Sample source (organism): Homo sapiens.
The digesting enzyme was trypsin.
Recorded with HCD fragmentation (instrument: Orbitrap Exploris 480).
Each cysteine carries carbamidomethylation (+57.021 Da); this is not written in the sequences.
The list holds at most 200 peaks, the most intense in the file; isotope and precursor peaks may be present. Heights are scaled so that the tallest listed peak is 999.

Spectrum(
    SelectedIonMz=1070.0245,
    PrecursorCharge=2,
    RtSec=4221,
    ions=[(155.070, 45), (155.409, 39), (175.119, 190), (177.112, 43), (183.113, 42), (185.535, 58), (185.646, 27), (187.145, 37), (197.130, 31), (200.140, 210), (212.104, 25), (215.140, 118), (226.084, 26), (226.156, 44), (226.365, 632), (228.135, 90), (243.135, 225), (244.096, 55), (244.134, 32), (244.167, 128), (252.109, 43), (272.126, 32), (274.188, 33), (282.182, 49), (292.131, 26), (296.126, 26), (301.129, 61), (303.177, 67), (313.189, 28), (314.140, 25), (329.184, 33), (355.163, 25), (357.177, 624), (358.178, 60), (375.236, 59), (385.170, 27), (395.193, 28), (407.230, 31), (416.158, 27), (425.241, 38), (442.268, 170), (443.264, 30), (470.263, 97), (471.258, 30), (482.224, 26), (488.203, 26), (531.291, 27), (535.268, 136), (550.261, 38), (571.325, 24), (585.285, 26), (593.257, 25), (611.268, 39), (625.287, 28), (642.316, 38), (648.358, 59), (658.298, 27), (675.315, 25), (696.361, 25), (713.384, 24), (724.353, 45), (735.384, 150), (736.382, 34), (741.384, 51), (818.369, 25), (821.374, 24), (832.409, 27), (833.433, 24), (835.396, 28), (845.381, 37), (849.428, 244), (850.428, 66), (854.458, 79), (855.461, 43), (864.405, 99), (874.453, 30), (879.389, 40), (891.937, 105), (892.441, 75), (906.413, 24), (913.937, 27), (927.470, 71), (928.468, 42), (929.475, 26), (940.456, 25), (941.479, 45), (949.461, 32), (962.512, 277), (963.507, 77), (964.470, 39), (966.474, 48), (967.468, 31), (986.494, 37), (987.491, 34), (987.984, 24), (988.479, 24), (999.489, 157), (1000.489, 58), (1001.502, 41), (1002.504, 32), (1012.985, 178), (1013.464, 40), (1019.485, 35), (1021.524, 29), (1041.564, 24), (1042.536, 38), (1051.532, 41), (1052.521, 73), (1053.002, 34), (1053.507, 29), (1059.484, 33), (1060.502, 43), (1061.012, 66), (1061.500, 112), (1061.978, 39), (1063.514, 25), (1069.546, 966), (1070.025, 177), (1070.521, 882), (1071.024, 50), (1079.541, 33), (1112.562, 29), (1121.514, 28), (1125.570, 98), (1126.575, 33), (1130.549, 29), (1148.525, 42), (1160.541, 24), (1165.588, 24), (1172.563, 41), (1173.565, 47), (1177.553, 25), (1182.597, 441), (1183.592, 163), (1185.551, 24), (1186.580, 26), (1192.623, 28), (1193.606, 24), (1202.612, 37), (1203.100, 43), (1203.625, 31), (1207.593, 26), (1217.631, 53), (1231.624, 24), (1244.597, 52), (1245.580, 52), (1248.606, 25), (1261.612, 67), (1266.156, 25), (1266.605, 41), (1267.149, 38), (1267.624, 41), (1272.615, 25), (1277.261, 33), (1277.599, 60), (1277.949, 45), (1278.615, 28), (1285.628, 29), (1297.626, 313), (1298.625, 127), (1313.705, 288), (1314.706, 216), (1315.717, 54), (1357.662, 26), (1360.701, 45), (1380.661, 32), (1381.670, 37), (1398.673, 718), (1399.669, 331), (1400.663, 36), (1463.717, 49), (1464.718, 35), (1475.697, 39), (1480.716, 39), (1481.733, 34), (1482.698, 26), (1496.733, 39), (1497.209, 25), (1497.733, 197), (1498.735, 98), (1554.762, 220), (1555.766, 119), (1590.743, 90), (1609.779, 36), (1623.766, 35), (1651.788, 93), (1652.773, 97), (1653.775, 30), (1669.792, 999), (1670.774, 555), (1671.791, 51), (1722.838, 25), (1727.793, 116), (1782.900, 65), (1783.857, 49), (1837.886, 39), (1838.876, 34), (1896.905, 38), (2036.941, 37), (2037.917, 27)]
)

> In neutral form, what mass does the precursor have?
That works out to 2138.034 Da: (m/z − 1.00728) × 2.

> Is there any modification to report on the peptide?
Yes, modified as follows: deamidation on N5.

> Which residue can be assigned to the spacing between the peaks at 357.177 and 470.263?
Subtraction gives 113.086, which matches the residue mass of leucine or isoleucine (L/I) (113.084).

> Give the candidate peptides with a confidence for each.
LENIN[Deamidated]GVTDGYLNSLCTVR (prob. 99%)

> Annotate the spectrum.
1669.792 [y15], 1398.673 [y12], 357.177 [b3], 1182.597 [y10], 1399.669 [y12 M+1], 1297.626 [y11], 962.512 [y8], 849.428 [y7], 243.135 [b2], 1554.762 [y14], 200.140 [int. NI-CO], 1497.733 [y13], 175.119 [y1], 1070.025 [prec 2+], 442.268 [a4], 1183.592 [y10 M+1], 735.384 [y6], 535.268 [y4], 1298.625 [y11 M+1], 1555.766 [y14 M+1], 215.140 [a2], 891.937 [y16 2+], 1125.570 [y9], 1498.735 [y13 M+1], 470.263 [b4], 1651.788 [y15-H2O], 228.135 [int. NI], 963.507 [y8 M+1], 892.441 [y16 2+ M+1], 1061.012 [prec-H2O 2+], 850.428 [y7 M+1], 358.178 [b3 M+1], 648.358 [y5], 375.236 [y3], 244.096 [int. EN], 741.384 [b7], 724.353 [b7-NH3], 1480.716 [y13-NH3], 642.316 [b6], 1896.905 [y17], 1381.670 [y12-H2O M+1], 1400.663 [y12 M+2], 736.382 [y6 M+1], 1126.575 [y9 M+1], 274.188 [y2], 329.184 [a3], 1380.661 [y12-H2O], 272.126 [int. N[Deamidated]GV], 625.287 [b6-NH3], 835.396 [y15 2+], 832.409 [y7-NH3], 226.084 [int. EN-H2O], 585.285 [b5], 1177.553 [b11], 1272.615 [b12-H2O], 940.456 [y17-NH3 2+], 713.384 [a7]

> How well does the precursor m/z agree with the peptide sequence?
The theoretical m/z is 1070.0230, which gives an error of +1.4 ppm.

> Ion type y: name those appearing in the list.
y1, y2, y3, y4, y5, y6, y7, y8, y9, y10, y11, y12, y13, y14, y15, y16 and y17.

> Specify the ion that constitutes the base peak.
The peak at m/z 1669.792 is y15: the last 15 residues (NGVTDGYLNSLCTVR), charge 1+.

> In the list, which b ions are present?
b2, b3, b4, b5, b6, b7 and b11.